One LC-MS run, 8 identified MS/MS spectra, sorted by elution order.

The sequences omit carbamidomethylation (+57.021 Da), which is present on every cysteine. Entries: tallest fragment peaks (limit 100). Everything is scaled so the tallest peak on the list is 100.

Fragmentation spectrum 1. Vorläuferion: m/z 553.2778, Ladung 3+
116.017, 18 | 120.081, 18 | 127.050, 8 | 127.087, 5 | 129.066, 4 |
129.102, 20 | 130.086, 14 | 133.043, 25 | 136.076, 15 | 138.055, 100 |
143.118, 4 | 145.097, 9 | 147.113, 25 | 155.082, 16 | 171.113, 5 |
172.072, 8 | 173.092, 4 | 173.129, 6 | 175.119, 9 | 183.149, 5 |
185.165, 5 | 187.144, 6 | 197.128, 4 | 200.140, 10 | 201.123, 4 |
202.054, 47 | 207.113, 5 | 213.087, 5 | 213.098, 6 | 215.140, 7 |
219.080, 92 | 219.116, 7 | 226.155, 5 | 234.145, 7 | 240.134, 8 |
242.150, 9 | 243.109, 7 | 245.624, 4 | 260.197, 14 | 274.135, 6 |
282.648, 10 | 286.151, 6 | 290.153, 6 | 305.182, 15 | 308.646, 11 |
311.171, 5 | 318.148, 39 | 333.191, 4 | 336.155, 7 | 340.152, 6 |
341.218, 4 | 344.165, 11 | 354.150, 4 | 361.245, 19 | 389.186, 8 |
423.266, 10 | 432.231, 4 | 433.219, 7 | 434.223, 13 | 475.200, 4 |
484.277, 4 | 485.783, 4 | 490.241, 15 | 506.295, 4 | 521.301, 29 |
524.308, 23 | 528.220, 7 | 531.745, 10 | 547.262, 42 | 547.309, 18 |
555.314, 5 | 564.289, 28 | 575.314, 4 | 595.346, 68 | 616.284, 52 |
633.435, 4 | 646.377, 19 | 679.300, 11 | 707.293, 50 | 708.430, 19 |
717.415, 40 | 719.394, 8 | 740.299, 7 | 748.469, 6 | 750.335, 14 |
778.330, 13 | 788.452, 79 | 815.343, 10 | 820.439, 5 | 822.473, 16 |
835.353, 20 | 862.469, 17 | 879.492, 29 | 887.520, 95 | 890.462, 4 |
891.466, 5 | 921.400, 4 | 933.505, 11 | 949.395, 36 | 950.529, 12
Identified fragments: 147.113 (y1), 260.197 (y2), 361.245 (y3), 524.308 (y4), 595.346 (y5), 708.430 (y6), 822.473 (y7), 879.492 (y8), 950.529 (y9), 286.151 (b2), 433.219 (b3), 490.241 (b4), 245.624 (b4 2+), 547.262 (b5), 274.135 (b5 2+), 707.293 (b6), 354.150 (b6 2+), 778.330 (b7), 835.353 (b8), 949.395 (b9), 475.200 (b9 2+), 531.745 (b10 2+), 129.102 (y1-H2O), 130.086 (y1-NH3), 506.295 (y4-H2O), 862.469 (y8-NH3), 933.505 (y9-NH3), 679.300 (a6), 750.335 (a7), 921.400 (a9), 243.109 (internal-AGN), 336.155 (internal-AYT), 120.081 (imm. F), 133.043 (imm. C(cam)), 136.076 (imm. Y)
Suggested sequence: REFGGCAGNIAYTLK as its M+1 isotope
Reliability: 99%
Theoretical neutral mass: 1655.8090 Da
Residues the ladder does not order: R1-E2

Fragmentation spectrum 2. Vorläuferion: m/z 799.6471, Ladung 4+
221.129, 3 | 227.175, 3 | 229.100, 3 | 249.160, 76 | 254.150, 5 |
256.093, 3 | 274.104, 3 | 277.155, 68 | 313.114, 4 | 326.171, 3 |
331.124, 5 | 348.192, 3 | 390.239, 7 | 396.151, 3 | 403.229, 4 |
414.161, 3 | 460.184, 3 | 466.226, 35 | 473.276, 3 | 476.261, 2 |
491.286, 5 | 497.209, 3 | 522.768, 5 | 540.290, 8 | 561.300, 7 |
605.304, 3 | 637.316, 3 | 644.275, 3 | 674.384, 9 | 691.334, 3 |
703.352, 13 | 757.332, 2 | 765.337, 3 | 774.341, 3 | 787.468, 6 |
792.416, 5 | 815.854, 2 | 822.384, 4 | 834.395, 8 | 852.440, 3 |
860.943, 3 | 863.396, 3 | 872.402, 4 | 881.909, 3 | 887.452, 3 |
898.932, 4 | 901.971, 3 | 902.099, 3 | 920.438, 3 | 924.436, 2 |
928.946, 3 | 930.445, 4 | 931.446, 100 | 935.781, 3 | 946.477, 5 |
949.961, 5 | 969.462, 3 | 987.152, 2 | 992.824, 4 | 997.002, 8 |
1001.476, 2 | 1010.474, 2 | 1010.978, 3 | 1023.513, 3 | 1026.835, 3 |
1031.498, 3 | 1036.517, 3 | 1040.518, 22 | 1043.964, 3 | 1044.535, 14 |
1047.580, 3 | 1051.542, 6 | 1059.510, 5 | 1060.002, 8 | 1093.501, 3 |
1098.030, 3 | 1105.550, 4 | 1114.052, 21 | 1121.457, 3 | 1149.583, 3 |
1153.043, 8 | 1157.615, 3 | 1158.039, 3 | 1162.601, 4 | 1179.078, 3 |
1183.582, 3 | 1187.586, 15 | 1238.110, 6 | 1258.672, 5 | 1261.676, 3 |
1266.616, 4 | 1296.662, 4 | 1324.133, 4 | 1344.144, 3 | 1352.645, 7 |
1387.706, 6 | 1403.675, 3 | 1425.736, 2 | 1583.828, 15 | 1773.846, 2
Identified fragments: 403.229 (y3), 540.290 (y4), 703.352 (y5), 834.395 (y6), 931.446 (y7), 466.226 (y7 2+), 1044.535 (y8), 522.768 (y8 2+), 1157.615 (y9), 1258.672 (y10), 1387.706 (y11), 1583.828 (y13), 792.416 (y13 2+), 860.943 (y14 2+), 946.477 (y16 2+), 997.002 (y17 2+), 1040.518 (y18 2+), 1114.052 (y19 2+), 1187.586 (y20 2+), 1238.110 (y21 2+), 1266.616 (y22 2+), 1324.133 (y23 2+), 1352.645 (y24 2+), 902.099 (y24 3+), 935.781 (y25 3+), 277.155 (b2), 390.239 (b3), 491.286 (b4), 852.440 (y14-NH3 2+), 1179.078 (y20-NH3 2+), 473.276 (b4-H2O), 1010.474 (b19-H2O 2+), 249.160 (a2), 227.175 (internal-LL), 229.100 (internal-PM), 256.093 (internal-TGN[+0.9840]-H2O), 274.104 (internal-TGN[+0.9840]), 326.171 (internal-PVE), 331.124 (internal-TGN[+0.9840]G), 757.332 (internal-PMYHLD), 1010.978 (b19-H2O 2+ 13C)
Suggested sequence: YLLTGN[+0.9840]GTFFSTGNHPVETLLPMYHLDR as its M+1 isotope
Reliability: 90%
Theoretical neutral mass: 3193.5543 Da
Residues the ladder does not order: Y1-L2, G13-N14, P16-V17, L26-R28

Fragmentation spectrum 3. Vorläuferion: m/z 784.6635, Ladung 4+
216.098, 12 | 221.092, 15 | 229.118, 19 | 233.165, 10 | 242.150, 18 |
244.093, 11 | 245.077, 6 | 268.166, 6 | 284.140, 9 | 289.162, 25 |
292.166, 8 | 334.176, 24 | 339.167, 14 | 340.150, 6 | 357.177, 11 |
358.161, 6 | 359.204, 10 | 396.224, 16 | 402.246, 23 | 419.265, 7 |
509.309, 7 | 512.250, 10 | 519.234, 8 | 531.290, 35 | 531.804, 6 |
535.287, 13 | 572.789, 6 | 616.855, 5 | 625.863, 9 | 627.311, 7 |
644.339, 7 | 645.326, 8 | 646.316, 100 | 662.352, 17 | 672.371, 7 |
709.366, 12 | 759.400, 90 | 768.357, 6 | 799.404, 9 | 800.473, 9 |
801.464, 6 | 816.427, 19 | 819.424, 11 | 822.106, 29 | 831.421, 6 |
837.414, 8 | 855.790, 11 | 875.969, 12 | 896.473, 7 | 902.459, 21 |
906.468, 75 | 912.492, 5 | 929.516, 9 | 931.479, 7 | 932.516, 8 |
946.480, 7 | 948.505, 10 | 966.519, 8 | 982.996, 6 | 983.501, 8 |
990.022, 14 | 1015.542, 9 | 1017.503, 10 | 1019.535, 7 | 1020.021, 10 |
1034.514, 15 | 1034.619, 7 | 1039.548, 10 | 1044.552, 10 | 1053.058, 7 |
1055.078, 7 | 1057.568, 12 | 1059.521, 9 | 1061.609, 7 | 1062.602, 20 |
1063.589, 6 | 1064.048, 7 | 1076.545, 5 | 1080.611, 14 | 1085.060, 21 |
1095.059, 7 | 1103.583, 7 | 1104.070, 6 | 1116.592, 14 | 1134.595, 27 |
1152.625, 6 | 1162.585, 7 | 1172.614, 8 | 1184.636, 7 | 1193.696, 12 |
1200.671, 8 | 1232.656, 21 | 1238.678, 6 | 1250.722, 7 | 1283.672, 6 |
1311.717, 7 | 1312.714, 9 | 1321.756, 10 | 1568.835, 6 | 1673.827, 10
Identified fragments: 289.162 (y3), 402.246 (y4), 531.290 (y5), 646.316 (y6), 906.468 (y8), 1162.585 (y10), 1673.827 (y14), 837.414 (y14 2+), 982.996 (y16 2+), 1039.548 (y17 2+), 221.092 (b2), 334.176 (b3), 662.352 (b6), 759.400 (b7), 816.427 (b8), 929.516 (b9), 1057.568 (b10), 1017.503 (y9-NH3), 572.789 (y10-H2O 2+), 1095.059 (y18-NH3 2+), 644.339 (b6-H2O), 645.326 (b6-NH3), 799.404 (b8-NH3), 216.098 (internal-TN), 229.118 (internal-LD), 242.150 (internal-LQ), 244.093 (internal-DQ), 245.077 (internal-DE), 268.166 (internal-PGL), 284.140 (internal-PW), 292.166 (internal-YK), 340.150 (internal-IDE-H2O), 357.177 (internal-LDQ), 358.161 (internal-IDE), 396.224 (internal-PGLQ), 509.309 (internal-PGLQI), 512.250 (internal-PWLD), 672.371 (internal-PGLQIY), 983.501 (y16 2+ 13C)
Suggested sequence: YGLLTNPGLQIYKPWLDQQFIDELGGR as its M+1 isotope
Reliability: 99%
Theoretical neutral mass: 3133.6237 Da
Residues the ladder does not order: Y1-G2, L4-N6, Y12-K13, P14-D17, F20-I21, G25-R27

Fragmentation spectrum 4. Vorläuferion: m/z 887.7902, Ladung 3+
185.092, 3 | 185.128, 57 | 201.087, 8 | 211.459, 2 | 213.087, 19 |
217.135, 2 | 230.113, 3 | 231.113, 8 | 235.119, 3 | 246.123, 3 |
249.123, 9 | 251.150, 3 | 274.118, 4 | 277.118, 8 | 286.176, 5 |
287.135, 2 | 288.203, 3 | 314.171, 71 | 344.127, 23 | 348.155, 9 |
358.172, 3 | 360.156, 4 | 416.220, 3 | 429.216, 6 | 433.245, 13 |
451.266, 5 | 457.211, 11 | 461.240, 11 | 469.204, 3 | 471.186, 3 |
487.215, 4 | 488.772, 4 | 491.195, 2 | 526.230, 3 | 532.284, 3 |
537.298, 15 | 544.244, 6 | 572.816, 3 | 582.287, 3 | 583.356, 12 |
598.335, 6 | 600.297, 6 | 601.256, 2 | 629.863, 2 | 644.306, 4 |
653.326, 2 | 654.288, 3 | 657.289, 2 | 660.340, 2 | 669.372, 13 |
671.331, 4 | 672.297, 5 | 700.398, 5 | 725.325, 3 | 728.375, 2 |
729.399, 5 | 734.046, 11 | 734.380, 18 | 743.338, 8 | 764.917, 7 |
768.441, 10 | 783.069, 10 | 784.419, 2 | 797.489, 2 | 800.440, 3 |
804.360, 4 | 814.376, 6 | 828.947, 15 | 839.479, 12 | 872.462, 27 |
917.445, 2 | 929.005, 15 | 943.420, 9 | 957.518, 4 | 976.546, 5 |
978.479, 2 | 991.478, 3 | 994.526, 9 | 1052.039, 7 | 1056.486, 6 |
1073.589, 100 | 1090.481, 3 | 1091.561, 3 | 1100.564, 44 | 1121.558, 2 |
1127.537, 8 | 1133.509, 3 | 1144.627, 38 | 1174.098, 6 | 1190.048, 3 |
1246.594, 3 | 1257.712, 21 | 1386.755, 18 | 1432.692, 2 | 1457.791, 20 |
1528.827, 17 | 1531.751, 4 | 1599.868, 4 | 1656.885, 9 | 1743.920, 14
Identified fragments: 288.203 (y2), 451.266 (y3), 598.335 (y4), 669.372 (y5), 768.441 (y6), 839.479 (y7), 976.546 (y8), 488.772 (y8 2+), 1073.589 (y9), 537.298 (y9 2+), 1144.627 (y10), 572.816 (y10 2+), 1257.712 (y11), 1386.755 (y12), 1457.791 (y13), 729.399 (y13 2+), 1528.827 (y14), 764.917 (y14 2+), 1599.868 (y15), 800.440 (y15 2+), 1656.885 (y16), 828.947 (y16 2+), 1743.920 (y17), 872.462 (y17 2+), 929.005 (y18 2+), 994.526 (y19 2+), 1052.039 (y20 2+), 1100.564 (y21 2+), 1174.098 (y22 2+), 783.069 (y22 3+), 185.128 (b2), 314.171 (b3), 461.240 (b4), 804.360 (b7), 917.445 (b8), 1091.561 (y21-H2O 2+), 286.176 (a3), 433.245 (a4), 185.092 (internal-PD-CO), 201.087 (internal-AE), 213.087 (internal-PD), 235.119 (internal-PH), 249.123 (internal-EF-CO), 277.118 (internal-EF), 287.135 (internal-SGAA), 344.127 (internal-PDM), 348.155 (internal-AEF), 360.156 (internal-FPD), 457.211 (internal-PDML), 491.195 (internal-FPDM), 544.244 (internal-PDMLS)
Suggested sequence: LAEFPDMLSGAAAELAPHAVAFYLR as its M+1 isotope
Reliability: 99%
Theoretical neutral mass: 2659.3468 Da
Residues the ladder does not order: L1-A2, L24-R25

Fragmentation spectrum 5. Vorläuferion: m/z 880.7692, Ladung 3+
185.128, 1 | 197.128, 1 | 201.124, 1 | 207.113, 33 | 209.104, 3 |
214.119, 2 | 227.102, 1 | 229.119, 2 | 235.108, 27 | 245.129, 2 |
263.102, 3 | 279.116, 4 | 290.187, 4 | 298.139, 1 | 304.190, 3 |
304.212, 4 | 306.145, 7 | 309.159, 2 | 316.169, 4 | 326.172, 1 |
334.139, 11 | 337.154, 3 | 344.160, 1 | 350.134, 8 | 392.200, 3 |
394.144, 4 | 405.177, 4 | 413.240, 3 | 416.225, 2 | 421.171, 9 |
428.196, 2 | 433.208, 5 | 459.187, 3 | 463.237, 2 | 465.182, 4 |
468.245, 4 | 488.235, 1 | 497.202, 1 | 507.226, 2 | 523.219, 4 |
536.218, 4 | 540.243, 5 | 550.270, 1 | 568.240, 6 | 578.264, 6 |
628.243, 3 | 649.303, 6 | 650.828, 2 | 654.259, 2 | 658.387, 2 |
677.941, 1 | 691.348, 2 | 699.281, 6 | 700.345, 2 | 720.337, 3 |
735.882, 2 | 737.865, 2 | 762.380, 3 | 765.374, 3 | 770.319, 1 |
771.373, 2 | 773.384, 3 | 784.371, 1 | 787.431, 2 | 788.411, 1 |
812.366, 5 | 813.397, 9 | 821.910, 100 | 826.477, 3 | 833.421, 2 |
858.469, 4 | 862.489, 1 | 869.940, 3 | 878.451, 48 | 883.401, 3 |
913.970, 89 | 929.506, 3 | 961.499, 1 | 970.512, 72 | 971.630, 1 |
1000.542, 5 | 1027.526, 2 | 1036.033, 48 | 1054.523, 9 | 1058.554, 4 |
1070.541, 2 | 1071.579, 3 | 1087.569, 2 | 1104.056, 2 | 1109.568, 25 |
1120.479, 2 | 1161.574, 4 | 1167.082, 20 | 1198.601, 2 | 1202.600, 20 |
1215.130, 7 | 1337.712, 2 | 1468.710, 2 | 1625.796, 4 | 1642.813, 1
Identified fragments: 433.208 (y3), 1087.569 (y9), 737.865 (y12 2+), 773.384 (y13 2+), 1642.813 (y14), 821.910 (y14 2+), 878.451 (y15 2+), 913.970 (y16 2+), 970.512 (y17 2+), 1036.033 (y18 2+), 1109.568 (y19 2+), 1167.082 (y20 2+), 1202.600 (y21 2+), 235.108 (b2), 306.145 (b3), 421.171 (b4), 568.240 (b5), 699.281 (b6), 812.366 (b7), 883.401 (b8), 771.373 (y7-NH3), 1070.541 (y9-NH3), 1198.601 (y10-NH3), 1625.796 (y14-NH3), 813.397 (y14-NH3 2+), 869.940 (y15-NH3 2+), 961.499 (y17-H2O 2+), 1027.526 (y18-NH3 2+), 207.113 (a2), 540.243 (a5), 784.371 (a7), 185.128 (internal-LA), 263.102 (internal-DF), 279.116 (internal-FM), 316.169 (internal-MLA), 334.139 (internal-ADF), 350.134 (internal-YAD), 392.200 (internal-FML), 394.144 (internal-DFM), 428.196 (internal-PAMQ), 463.237 (internal-FMLA), 465.182 (internal-ADFM), 497.202 (internal-YADF), 507.226 (internal-DFML)
Suggested sequence: AYADFMLALPAMQQWIAGAREER as its M+2 isotope
Reliability: 99%
Theoretical neutral mass: 2637.2832 Da
Residues the ladder does not order: A1-Y2, M12-Q14, W15-R20, E21-R23

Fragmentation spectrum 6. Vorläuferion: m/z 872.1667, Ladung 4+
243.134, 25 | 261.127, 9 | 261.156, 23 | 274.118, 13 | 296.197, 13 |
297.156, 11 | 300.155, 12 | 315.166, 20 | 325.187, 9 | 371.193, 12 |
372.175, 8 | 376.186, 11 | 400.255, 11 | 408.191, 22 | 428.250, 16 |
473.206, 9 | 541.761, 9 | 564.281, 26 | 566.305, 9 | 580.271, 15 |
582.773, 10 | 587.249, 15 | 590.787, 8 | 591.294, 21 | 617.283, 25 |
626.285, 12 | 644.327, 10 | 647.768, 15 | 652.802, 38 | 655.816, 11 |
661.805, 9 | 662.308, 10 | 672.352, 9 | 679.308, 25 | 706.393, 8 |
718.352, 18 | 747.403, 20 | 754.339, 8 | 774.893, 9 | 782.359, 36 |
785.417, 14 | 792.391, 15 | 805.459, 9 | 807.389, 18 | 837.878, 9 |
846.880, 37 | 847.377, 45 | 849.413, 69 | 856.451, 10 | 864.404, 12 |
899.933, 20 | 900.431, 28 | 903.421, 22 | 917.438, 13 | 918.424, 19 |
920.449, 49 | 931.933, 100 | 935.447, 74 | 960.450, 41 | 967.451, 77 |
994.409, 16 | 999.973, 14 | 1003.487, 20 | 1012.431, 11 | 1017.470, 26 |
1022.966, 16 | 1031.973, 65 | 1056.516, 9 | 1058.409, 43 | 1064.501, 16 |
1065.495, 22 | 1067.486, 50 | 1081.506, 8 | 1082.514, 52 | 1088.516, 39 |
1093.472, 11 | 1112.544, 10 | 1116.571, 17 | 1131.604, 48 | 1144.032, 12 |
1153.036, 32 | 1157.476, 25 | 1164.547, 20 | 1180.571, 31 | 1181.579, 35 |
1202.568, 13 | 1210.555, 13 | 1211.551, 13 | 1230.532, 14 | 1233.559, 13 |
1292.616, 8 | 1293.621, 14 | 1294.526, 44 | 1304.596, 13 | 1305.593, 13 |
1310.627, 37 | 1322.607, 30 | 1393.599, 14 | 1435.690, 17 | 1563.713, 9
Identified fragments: 261.156 (y2), 580.271 (y4), 1058.409 (y8), 1157.476 (y9), 1294.526 (y10), 647.768 (y10 2+), 1393.599 (y11), 1563.713 (y13), 782.359 (y13 2+), 846.880 (y14 2+), 903.421 (y15 2+), 931.933 (y16 2+), 967.451 (y17 2+), 1031.973 (y18 2+), 1088.516 (y19 2+), 1153.036 (y20 2+), 1202.568 (y21 2+), 315.166 (b3), 428.250 (b4), 644.327 (b6), 807.389 (b7), 864.404 (b8), 935.447 (b9), 1082.514 (b10), 1181.579 (b11), 1310.627 (b12), 994.409 (y8-CH4SO), 1093.472 (y9-CH4SO), 1230.532 (y10-CH4SO), 837.878 (y14-H2O 2+), 899.933 (y16-CH4SO 2+), 999.973 (y18-CH4SO 2+), 1022.966 (y18-H2O 2+), 1056.516 (y19-CH4SO 2+), 1144.032 (y20-H2O 2+), 297.156 (b3-H2O), 847.377 (b8-NH3), 917.438 (b9-H2O), 918.424 (b9-NH3), 1064.501 (b10-H2O), 1065.495 (b10-NH3), 1164.547 (b11-NH3), 1292.616 (b12-H2O), 400.255 (a4), 243.134 (internal-EI), 300.155 (internal-GIE), 371.193 (internal-IEAG), 372.175 (internal-EIE), 376.186 (internal-FVE), 900.431 (y16-CH4SO 2+ 13C)
Suggested sequence: VTNLTDYGAFVEIEAGIEGLVHVSEM[+15.9949]DW[+31.9898]TNK
Reliability: 85%
Theoretical neutral mass: 3484.6344 Da
Residues the ladder does not order: V1-N3, T5-D6, G19-L20, S24-D27, W28-T29, N30-K31

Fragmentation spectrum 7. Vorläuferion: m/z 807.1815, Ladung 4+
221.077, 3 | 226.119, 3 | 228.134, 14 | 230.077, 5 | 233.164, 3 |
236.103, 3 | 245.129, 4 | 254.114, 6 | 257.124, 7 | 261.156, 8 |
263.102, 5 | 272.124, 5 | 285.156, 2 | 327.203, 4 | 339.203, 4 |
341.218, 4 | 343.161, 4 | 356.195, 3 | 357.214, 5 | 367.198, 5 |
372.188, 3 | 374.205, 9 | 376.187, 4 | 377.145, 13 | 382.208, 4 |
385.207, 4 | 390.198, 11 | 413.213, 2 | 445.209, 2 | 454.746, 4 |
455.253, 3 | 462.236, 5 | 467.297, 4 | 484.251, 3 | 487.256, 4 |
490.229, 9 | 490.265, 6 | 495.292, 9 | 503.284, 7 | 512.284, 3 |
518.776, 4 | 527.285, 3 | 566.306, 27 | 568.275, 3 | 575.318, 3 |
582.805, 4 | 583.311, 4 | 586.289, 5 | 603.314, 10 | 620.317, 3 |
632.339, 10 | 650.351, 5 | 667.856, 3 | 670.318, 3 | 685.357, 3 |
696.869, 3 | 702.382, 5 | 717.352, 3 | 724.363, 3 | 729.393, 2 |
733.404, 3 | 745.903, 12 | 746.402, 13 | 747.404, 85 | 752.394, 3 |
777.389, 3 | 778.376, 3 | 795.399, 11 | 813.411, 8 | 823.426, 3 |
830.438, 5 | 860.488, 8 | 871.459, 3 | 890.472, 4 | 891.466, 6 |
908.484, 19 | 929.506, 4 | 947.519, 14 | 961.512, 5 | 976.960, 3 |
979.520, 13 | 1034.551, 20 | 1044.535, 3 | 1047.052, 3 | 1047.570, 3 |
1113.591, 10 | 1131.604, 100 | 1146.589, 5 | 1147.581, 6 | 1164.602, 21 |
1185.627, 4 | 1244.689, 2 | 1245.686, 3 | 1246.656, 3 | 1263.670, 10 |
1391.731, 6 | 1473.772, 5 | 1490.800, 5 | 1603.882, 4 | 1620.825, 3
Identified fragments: 261.156 (y3), 390.198 (y4), 503.284 (y5), 650.351 (y6), 747.404 (y7), 374.205 (y7 2+), 860.488 (y8), 947.519 (y9), 1034.551 (y10), 1131.604 (y11), 566.306 (y11 2+), 1244.689 (y12), 1620.825 (y15), 382.208 (b5), 495.292 (b6), 724.363 (b8), 795.399 (b9), 908.484 (b10), 979.520 (b11), 1164.602 (b13), 1263.670 (b14), 1391.731 (b15), 1490.800 (b16), 1603.882 (b17), 372.188 (y4-H2O), 632.339 (y6-H2O), 729.393 (y7-H2O), 929.506 (y9-H2O), 1113.591 (y11-H2O), 777.389 (b9-H2O), 778.376 (b9-NH3), 890.472 (b10-H2O), 961.512 (b11-H2O), 1146.589 (b13-H2O), 1147.581 (b13-NH3), 467.297 (a6), 226.119 (internal-GPA), 228.134 (internal-LN), 230.077 (internal-ND), 245.129 (internal-PF), 254.114 (internal-PSS-H2O), 257.124 (internal-AGQ), 263.102 (internal-FD), 272.124 (internal-PSS), 285.156 (internal-GQV), 327.203 (internal-VQV), 339.203 (internal-GPAL), 341.218 (internal-QVL), 343.161 (internal-LND), 356.195 (internal-QVQ), 376.187 (internal-LFD), 377.145 (internal-FDN), 385.207 (internal-LPSS), 413.213 (internal-GQVQ), 487.256 (internal-PFIE), 490.229 (internal-LFDN), 1245.686 (y12 13C)
Suggested sequence: GVGPALNDALAGQVQVLFDNLPSSLPFIEGGK as its M+2 isotope
Reliability: 99%
Theoretical neutral mass: 3222.6925 Da
Residues the ladder does not order: G1-A5, N7-D8, G12-Q13, F18-N20, G30-K32

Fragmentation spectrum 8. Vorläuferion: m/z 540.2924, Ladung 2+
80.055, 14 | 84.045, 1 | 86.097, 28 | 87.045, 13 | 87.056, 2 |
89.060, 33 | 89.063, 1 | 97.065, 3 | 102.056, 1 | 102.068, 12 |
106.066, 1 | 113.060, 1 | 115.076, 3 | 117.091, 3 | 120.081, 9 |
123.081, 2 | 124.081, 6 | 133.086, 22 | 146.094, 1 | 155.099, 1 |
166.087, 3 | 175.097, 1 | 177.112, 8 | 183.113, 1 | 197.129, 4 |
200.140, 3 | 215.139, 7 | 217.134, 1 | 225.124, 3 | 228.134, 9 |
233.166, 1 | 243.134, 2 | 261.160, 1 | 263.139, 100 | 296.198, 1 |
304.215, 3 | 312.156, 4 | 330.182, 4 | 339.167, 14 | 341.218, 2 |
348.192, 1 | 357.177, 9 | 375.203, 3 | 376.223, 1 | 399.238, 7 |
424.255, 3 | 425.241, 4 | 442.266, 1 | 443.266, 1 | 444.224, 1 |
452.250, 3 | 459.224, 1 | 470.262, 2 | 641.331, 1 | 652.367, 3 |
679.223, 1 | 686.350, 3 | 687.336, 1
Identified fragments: 166.087 (y1), 263.139 (y2), 376.223 (y3), 243.134 (b2), 357.177 (b3), 470.262 (b4), 225.124 (b2-H2O), 339.167 (b3-H2O), 452.250 (b4-H2O), 686.350 (b6-H2O), 687.336 (b6-NH3), 102.056 (a1), 215.139 (a2), 442.266 (a4), 200.140 (internal-LN-CO), 228.134 (internal-LN), 233.166 (internal-LF-CO), 261.160 (internal-LF), 330.182 (internal-LFS-H2O), 341.218 (internal-LNL), 348.192 (internal-LFS), 375.203 (internal-NLF), 84.045 (imm. E-H2O), 86.097 (imm. L/I), 87.056 (imm. N), 120.081 (imm. F)
Suggested sequence: ELNLFSLPF
Reliability: 99%
Theoretical neutral mass: 1078.5699 Da
Specificity: one end was not made by the enzyme
Residues the ladder does not order: E1-L2, F5-S6

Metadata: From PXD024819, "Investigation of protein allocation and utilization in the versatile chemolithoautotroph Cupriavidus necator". Material from Cupriavidus necator H16 was analysed. Bead-beating lysis in urea/TEAB, DTT reduction, chloroacetamide alkylation, Lys-C and trypsin digestion, SPE cleanup; nanoLC C18 (50 cm) 90 min gradient on Q Exactive HF, data-dependent top-8 acquisition, label-free. Conditions of this sample: strain: H16 (DSM 428); genome: GCA_000009285.2; material: whole cells; setting: chemostat steady state; medium: minimal medium, ammonium limitation (fructose carbon source); dilution rate: 0.25 per hour. Proteolysis was carried out with trypsin. The instrument was Q Exactive HF, and the fragmentation method was HCD.